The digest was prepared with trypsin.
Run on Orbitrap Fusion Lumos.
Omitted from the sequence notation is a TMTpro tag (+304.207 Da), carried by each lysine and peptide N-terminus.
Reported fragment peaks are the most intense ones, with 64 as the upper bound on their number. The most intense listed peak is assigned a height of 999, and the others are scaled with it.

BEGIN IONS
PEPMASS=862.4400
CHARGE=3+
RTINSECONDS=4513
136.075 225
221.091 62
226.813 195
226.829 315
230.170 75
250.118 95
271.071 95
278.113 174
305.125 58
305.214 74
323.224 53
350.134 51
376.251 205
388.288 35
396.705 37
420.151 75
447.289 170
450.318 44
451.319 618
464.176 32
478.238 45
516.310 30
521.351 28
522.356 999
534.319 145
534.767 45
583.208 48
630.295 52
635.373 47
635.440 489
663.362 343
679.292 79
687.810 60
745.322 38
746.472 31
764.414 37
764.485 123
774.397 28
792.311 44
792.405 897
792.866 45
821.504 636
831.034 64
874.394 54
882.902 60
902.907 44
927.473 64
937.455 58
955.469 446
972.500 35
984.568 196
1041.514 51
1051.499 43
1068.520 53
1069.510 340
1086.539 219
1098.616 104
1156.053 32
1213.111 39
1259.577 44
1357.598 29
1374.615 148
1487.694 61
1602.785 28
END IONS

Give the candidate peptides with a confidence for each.
AASEEYNW[+3.9949]DLNYGEIAK
Match probability: 90%

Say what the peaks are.
| m/z | ion |
|---|---|
| 451.319 | y1 |
| 522.356 | y2 |
| 635.440 | y3 |
| 764.485 | y4 |
| 821.504 | y5 |
| 984.568 | y6 |
| 1098.616 | y7 |
| 376.251 | b1 |
| 447.289 | b2 |
| 534.319 | b3 |
| 663.362 | b4 |
| 792.405 | b5 |
| 955.469 | b6 |
| 1069.510 | b7 |
| 1259.577 | b8 |
| 1374.615 | b9 |
| 1487.694 | b10 |
| 746.472 | y4-H2O |
| 516.310 | b3-H2O |
| 774.397 | b5-H2O |
| 937.455 | b6-H2O |
| 1051.499 | b7-H2O |
| 764.414 | a5 |
| 927.473 | a6 |
| 1041.514 | a7 |
| 221.091 | int(YG) |
| 250.118 | int(YN-CO) |
| 278.113 | int(YN) |
| 305.125 | int(NW[+3.9949]) |
| 350.134 | int(YGE) |
| 420.151 | int(NW[+3.9949]D) |
| 464.176 | int(NYGE) |
| 136.075 | immonium Y |
| 305.214 | tag ion |

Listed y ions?
y1, y2, y3, y4, y5, y6 and y7.